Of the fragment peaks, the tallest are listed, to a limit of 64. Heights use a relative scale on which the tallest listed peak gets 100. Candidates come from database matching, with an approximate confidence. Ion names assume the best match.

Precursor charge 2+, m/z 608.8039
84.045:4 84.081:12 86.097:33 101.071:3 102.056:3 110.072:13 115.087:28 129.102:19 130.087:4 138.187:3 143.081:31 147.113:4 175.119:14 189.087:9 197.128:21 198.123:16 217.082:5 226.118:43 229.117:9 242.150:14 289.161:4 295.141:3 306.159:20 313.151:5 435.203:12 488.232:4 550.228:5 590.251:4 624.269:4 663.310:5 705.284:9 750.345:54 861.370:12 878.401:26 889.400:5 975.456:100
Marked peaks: 175.119 is y1 | 306.159 is y2 | 435.203 is y3 | 550.228 is y4 | 663.310 is y5 | 750.345 is y6 | 878.401 is y7 | 975.456 is y8 | 488.232 is y8^2 | 143.081 is b2 | 242.150 is b3 | 861.370 is y7-17 | 115.087 is a2 | 197.128 is internal-VP | 198.123 is internal-PQ-28 | 226.118 is internal-PQ | 229.117 is internal-ID | 295.141 is internal-PQS-18 | 313.151 is internal-PQS | 84.045 is Imm-E-18 | 86.097 is Imm-L/I | 101.071 is Imm-Q | 102.056 is Imm-E
Proposed peptide: AAVPQSIDEMR, probability 99%
Modified residues: none
Elemental formula: C50H85N15O18S
Monoisotopic mass: 1215.5918 Da
Intensity explained: 83%
Cleavages seen: 9 of 10
Neutral mass: 1215.593 Da
Residues whose order the peaks leave open: none

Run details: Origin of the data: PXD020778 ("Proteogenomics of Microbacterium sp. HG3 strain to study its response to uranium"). Sample organism: Microbacterium sp. Sample details: strain: HG3. Proteins were digested with trypsin. The instrument in this experiment was Q Exactive HF.